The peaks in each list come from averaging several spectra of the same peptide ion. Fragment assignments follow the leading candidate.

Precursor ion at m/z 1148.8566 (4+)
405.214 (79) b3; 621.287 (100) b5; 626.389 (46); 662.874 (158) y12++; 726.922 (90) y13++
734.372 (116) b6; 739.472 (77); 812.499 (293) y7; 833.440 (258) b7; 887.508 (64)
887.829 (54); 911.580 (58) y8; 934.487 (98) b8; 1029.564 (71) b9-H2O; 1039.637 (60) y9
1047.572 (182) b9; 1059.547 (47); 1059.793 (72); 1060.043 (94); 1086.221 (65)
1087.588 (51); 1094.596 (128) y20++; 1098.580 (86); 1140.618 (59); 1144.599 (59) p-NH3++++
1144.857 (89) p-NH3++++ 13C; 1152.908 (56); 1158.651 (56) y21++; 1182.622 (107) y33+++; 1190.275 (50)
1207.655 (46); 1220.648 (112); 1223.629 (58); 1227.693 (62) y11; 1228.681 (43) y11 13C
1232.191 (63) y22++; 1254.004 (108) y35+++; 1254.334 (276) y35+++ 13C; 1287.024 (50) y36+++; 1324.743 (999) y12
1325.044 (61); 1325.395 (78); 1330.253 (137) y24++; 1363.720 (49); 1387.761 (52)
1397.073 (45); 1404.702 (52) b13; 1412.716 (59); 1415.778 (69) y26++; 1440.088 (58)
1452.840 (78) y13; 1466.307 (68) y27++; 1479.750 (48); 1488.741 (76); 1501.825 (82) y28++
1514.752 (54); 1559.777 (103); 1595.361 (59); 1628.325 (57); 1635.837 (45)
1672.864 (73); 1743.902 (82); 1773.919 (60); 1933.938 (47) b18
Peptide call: FKETDLVTIGNDAWATGNPVFKGSSLMFLKPGMQVPVSQLIR [0.90]
PTMs: none | Chemical formula: C209H331N53O59S2 | Calculated monoisotopic mass: 4591.3971 Da

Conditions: Species: Escherichia coli. Fragmentation: HCD.